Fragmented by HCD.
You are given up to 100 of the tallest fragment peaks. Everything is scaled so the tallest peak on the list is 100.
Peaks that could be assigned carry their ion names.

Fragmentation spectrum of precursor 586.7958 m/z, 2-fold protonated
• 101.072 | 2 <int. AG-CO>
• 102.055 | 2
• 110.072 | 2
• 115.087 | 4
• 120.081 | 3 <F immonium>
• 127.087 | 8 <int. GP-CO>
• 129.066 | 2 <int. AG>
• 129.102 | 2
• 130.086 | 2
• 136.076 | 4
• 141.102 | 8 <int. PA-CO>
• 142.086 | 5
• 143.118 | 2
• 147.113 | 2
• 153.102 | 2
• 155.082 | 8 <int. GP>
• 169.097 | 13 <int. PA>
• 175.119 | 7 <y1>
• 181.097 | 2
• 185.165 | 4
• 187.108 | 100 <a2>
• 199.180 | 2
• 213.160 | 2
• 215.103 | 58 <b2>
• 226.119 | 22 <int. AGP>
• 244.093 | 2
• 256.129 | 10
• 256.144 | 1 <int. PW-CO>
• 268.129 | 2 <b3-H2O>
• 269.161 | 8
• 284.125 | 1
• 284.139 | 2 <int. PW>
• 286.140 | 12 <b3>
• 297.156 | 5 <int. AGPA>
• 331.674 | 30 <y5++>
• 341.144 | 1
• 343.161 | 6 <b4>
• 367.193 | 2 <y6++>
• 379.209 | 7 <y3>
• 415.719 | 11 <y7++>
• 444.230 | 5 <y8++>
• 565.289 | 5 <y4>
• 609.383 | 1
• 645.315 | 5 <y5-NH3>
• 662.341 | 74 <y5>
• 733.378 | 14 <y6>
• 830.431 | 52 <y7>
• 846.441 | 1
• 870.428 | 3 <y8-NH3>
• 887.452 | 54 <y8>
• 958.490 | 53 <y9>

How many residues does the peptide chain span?
Residue count: 11.

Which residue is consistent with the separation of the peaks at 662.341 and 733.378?
Taking the difference yields 71.037, in agreement with alanine (A), residue mass 71.037.

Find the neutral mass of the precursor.
1171.577 Da; that is (m/z − 1.00728) times 2.

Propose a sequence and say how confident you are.
DVAGPAPWGFR, confident

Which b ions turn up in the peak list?
b2, b3 and b4.